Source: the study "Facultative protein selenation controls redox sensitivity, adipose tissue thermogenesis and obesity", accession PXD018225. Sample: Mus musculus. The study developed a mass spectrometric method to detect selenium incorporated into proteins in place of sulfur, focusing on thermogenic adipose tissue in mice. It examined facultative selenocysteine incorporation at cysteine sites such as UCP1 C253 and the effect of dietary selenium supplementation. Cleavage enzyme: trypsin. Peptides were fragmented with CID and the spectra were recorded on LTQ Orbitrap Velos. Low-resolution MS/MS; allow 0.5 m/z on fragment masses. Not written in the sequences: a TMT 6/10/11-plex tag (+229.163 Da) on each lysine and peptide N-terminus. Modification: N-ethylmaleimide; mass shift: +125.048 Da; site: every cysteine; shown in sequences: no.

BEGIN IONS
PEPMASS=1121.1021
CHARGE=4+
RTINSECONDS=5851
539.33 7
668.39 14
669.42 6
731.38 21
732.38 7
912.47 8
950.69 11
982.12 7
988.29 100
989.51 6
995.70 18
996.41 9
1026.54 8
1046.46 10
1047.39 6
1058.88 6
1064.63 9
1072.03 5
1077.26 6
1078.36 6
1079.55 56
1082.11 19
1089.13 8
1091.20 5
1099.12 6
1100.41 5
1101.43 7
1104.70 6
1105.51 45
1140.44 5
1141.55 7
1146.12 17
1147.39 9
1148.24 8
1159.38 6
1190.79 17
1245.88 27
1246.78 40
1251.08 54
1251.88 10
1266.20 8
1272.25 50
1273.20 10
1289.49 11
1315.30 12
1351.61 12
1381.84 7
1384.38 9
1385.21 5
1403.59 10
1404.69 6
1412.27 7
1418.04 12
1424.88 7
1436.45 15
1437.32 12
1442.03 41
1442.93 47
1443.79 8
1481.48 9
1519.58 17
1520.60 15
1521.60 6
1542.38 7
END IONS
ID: TVWDWELMNDIKPIWQRPSKEVEEDEYK selected as M+1
Estimated probability: 0.85
Matched intensity: 34%
Bonds covered: 11 of 27
From protein: Endoplasmin (Hsp90b1, P08113)
Residues: 329-356
Residues the ladder does not order: T1-D4, W5-E6, L7-M8, N9-D10, P13-E21, E24-D25, Y27-K28
Assigned peaks:
y2+: 539.33
y3+: 668.39
y5+: 912.47
y7+: 1140.44
y17++: 1424.88
y18++: 1481.48
y18+++: 988.29
y20+++: 1064.63
y24+++: 1251.08
b4+: 731.38
b6+: 1046.46
b10+: 1519.58
b12++: 995.70
b22+++: 1147.39
b18++ or y27+++: 1384.38
y3+ isotope: 669.42
b4+ isotope: 732.38
b6+ isotope: 1047.39
b10+ isotope: 1520.60